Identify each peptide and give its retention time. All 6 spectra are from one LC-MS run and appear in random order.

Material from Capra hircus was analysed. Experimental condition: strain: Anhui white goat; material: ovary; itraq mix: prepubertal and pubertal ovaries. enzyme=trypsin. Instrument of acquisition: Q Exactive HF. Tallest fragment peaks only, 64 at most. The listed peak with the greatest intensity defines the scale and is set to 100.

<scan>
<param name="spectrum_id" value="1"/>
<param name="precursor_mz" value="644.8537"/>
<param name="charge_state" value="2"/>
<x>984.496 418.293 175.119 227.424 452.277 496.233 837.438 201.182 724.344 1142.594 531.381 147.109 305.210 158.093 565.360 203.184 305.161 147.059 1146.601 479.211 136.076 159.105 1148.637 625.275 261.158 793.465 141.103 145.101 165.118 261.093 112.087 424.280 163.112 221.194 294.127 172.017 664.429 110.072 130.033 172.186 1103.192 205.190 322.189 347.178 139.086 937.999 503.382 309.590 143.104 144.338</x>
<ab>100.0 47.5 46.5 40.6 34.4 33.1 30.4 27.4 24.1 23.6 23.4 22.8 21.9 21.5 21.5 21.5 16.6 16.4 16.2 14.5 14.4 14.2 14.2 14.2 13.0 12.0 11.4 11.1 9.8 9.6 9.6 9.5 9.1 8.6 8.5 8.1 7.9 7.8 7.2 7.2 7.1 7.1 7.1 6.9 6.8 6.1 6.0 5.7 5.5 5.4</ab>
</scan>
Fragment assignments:
- imm R-17, 112.087
- y1-17, 158.093
- y1, 175.119
- y2-17, 305.161
- cleaved tag, 305.210
- y2, 322.189
- a1, 424.280
- b1, 452.277
- y3-17, 479.211
- y3, 496.233
- b2, 565.360
- y4, 625.275
- b3, 664.429
- y5, 724.344
- b4, 793.465
- y6, 837.438
Suggested sequence: [iTRAQ8plex]-FLVEC[Propionamide]FR (90%)
RT: 49.0 min

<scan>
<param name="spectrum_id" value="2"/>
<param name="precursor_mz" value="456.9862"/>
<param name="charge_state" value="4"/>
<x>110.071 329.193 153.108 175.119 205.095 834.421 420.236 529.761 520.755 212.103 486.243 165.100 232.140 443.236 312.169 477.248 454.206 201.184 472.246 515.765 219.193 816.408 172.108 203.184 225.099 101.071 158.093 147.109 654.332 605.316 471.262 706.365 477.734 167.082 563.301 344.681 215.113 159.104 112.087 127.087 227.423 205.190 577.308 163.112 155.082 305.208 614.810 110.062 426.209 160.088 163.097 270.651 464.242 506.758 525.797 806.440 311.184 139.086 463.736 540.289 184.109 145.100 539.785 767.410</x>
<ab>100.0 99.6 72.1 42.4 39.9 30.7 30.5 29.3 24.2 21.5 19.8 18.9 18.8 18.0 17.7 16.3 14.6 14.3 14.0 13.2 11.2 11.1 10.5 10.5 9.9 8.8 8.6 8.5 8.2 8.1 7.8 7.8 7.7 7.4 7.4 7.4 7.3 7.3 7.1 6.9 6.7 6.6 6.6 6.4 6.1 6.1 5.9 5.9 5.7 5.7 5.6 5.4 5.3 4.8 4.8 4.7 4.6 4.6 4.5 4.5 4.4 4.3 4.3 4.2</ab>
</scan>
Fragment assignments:
- imm Q, 101.071
- imm H, 110.071
- imm R-17, 112.087
- internal GP-28, 127.087
- internal GP, 155.082
- y1-17, 158.093
- y3^2, 165.100
- y1, 175.119
- internal PN-28, 184.109
- internal PN, 212.103
- y2-17, 215.113
- internal HS, 225.099
- y2, 232.140
- y5^2, 270.651
- y3-18, 311.184
- y3-17, 312.169
- y3, 329.193
- b1, 420.236
- y4-17, 426.209
- y4, 443.236
- internal TQHS, 454.206
- b6-18^2, 477.248
- b6-17^2, 477.734
- b6^2, 486.243
- b7-18^2, 520.755
- b7^2, 529.761
- y5, 540.289
- b8-18^2, 577.308
- b3, 605.316
- b9^2, 614.810
- y7, 654.332
- b4, 706.365
- y8, 767.410
- b5-18, 816.408
- b5, 834.421
Suggested sequence: [iTRAQ8plex]-N[Deamidated]GQTQHSIGGPNPGR (99%)
RT: 20.4 min

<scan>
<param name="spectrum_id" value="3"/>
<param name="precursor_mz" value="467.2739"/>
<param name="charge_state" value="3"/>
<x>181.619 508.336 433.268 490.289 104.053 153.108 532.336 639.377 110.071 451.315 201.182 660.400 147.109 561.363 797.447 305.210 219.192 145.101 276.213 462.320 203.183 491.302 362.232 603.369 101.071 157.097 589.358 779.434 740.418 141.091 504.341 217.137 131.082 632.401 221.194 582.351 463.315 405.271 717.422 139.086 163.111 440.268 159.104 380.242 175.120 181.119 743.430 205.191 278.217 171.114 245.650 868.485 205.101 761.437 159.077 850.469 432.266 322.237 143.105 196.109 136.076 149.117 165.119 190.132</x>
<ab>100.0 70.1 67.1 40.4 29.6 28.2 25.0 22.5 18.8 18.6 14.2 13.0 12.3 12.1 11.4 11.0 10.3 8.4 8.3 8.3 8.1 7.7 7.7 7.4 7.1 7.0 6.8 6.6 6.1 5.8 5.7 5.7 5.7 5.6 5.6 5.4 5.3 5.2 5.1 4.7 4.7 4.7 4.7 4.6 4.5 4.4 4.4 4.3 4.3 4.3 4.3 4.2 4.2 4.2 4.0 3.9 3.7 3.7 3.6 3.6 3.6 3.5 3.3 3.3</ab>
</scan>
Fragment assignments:
- imm Q, 101.071
- imm M, 104.053
- cleaved tag, 305.210
- a1, 405.271
- b1, 433.268
- y1, 451.315
- a2, 504.341
- b2, 532.336
- b3, 603.369
- a4, 632.401
- y2, 639.377
- b4, 660.400
- y3, 740.418
- b5-18, 743.430
- b5, 761.437
- y4-18, 779.434
- y4, 797.447
- y5-18, 850.469
- y5, 868.485
Suggested sequence: [iTRAQ8plex]-QVAGTM[Carbamidomethyl]K[iTRAQ8plex] (90%)
RT: 26.0 min

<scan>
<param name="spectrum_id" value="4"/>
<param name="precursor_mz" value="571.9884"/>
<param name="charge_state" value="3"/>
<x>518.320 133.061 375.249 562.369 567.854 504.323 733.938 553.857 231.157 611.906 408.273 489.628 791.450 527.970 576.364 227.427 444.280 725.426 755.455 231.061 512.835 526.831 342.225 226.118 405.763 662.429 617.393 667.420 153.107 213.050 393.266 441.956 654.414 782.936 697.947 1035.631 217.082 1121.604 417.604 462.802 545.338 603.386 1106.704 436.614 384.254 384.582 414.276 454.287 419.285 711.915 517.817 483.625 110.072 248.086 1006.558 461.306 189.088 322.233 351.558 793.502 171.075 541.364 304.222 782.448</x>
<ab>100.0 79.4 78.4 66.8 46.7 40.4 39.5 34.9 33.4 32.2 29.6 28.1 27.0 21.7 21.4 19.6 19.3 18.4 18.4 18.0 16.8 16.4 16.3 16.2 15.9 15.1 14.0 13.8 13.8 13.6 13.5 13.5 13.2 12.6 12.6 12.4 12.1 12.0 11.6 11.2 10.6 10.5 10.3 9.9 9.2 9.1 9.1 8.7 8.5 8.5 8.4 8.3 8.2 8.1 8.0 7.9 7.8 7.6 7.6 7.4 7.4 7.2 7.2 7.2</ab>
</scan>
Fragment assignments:
- y1, 133.061
- internal TD, 217.082
- internal PQ, 226.118
- y2-17, 231.061
- b1^2, 231.157
- y2, 248.086
- b4-17^2, 405.763
- b4^2, 414.276
- b5-17^2, 454.287
- b1, 461.306
- b5^2, 462.802
- b6-17^2, 518.320
- b6^2, 526.831
- b7-17^2, 567.854
- b7^2, 576.364
- b8-17^2, 617.393
- b3-17, 654.414
- b9-18^2, 667.420
- b10-17^2, 725.426
- b10^2, 733.938
- b11-18^2, 782.448
- b11-17^2, 782.936
- b11^2, 791.450
- b6-17, 1035.631
Suggested sequence: [iTRAQ8plex]-RPLRPQVVTDDN (99%)
RT: 27.0 min

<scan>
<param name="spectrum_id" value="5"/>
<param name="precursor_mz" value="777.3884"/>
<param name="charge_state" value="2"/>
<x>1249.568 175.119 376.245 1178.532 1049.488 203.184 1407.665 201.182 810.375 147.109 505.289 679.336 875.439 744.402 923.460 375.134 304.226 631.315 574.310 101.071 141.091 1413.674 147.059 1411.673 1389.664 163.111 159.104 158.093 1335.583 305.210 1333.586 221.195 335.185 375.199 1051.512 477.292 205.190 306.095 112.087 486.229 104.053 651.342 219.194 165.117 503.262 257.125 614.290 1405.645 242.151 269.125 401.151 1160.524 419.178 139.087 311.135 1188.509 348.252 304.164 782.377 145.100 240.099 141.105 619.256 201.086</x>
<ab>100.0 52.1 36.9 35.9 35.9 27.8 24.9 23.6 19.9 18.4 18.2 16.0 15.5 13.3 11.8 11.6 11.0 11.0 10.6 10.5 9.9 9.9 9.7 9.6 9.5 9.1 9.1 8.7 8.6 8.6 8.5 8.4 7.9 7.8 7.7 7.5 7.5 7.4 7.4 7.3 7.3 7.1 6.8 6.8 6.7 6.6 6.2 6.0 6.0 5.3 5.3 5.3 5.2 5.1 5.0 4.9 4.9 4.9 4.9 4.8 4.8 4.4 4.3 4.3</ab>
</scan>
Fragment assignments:
- imm Q, 101.071
- imm M, 104.053
- imm R-17, 112.087
- y1-17, 158.093
- y1, 175.119
- internal AE, 201.086
- internal LQ, 242.151
- internal QQ, 257.125
- y2, 304.164
- cleaved tag, 305.210
- internal C[Propionamide]M, 306.095
- a1, 348.252
- y3, 375.199
- b1, 376.245
- internal C[Propionamide]ML, 419.178
- a2, 477.292
- y4-17, 486.229
- y4, 503.262
- b2, 505.289
- y5-17, 614.290
- y5, 631.315
- a3, 651.342
- b3, 679.336
- y6, 744.402
- b4, 810.375
- y7, 875.439
- b5, 923.460
- y8, 1049.488
- b6, 1051.512
- y9-18, 1160.524
- y9, 1178.532
Suggested sequence: [iTRAQ8plex]-AEC[Propionamide]MLQQAER (90%)
RT: 36.4 min

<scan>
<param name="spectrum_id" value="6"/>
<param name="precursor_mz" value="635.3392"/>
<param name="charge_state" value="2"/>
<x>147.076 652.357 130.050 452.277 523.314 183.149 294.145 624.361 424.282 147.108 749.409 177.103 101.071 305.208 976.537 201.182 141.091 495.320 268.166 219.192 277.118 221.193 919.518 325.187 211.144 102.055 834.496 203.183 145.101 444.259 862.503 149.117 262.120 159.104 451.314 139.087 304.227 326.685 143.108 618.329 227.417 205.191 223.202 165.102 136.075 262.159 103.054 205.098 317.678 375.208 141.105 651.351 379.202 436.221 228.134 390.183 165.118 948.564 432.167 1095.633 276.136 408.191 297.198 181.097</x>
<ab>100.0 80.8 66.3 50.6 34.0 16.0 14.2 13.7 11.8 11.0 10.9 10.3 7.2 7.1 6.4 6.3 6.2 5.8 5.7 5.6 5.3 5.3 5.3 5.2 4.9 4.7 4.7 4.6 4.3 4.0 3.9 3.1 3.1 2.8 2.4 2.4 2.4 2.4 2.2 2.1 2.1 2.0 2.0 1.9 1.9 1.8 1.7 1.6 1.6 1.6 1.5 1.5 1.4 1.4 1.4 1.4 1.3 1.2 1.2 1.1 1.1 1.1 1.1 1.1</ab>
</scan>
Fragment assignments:
- imm Q, 101.071
- imm E, 102.055
- y1-17, 130.050
- y1, 147.076
- internal GF-28, 177.103
- internal PI-28, 183.149
- internal GF, 205.098
- internal PI, 211.144
- internal IGG, 228.134
- internal GGF, 262.120
- internal PIG, 268.166
- y2-18, 276.136
- y2-17, 277.118
- y2, 294.145
- internal PIGG, 325.187
- y4, 408.191
- a1, 424.282
- b1, 452.277
- a2, 495.320
- b2, 523.314
- y6, 618.329
- a3, 624.361
- b3, 652.357
- b4, 749.409
- b5, 862.503
- b6, 919.518
- b7, 976.537
Suggested sequence: [iTRAQ8plex]-FAEPIGGFQ (99%)
RT: 49.9 min